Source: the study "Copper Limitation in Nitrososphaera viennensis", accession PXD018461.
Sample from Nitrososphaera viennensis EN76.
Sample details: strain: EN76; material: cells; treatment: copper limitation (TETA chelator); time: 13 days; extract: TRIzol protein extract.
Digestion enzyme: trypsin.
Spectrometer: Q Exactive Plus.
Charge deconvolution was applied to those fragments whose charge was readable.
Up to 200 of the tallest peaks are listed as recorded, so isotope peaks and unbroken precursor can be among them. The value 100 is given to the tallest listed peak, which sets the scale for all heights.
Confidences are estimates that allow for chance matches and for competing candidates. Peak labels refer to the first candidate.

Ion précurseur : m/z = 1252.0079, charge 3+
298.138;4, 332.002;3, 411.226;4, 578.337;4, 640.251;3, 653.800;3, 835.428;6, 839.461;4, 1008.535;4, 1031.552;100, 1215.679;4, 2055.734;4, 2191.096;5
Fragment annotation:
y5: 578.337
y7: 835.428
y9: 1031.552
b8: 839.461
b4-18: 411.226
int(PEA): 298.138
Best hit: LVTDPEALSVIKWPVLGVFGSADQSIPVEQVNAFK
Conf.: 60%
Other candidates: none in contention
Measured neutral mass: 3753.002 Da